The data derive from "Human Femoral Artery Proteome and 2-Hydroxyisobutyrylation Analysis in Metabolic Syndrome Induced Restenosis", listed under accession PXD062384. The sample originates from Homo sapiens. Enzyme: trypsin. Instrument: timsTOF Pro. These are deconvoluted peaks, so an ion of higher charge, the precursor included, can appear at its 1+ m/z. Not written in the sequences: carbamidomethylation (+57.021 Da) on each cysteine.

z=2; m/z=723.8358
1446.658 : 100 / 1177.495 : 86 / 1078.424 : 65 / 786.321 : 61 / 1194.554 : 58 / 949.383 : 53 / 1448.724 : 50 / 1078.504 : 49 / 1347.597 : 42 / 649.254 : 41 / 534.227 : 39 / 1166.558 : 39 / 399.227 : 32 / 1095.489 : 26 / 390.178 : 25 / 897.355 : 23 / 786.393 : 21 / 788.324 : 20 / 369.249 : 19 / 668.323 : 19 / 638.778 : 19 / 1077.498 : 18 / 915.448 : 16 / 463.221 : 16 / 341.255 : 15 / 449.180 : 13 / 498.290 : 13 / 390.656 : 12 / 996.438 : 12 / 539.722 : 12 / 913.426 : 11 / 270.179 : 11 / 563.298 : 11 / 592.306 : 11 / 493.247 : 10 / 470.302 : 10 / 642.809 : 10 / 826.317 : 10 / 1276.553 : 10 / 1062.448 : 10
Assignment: VAVVEYHDGSHAY
Probability: 99%
Could also be: nothing close
Modified residues: none
Elemental formula: C65H91N17O21
Precursor error: -0.3 ppm
Protein: von Willebrand factor (VWF, P04275)
Species: Homo sapiens
Measured neutral mass: 1445.657 Da
Cleavage: one end was not made by the enzyme
Assigned peaks:
- 270.179: b(3)+
- 341.255: a(4)+
- 369.249: b(4)+
- 390.178: y(3)+
- 399.227: int AVVE
- 498.290: b(5)+
- 534.227: y(5)+
- 539.722: y(9)++
- 638.778: y(11)++
- 649.254: y(6)+
- 786.321: y(7)+
- 913.426: b(8)+
- 949.383: y(8)+
- 1078.424: y(9)+
- 1166.558: a(11)+
- 1177.495: y(10)+
- 1194.554: b(11)+
- 1276.553: y(11)+
- 1347.597: y(12)+
- 1446.658: p+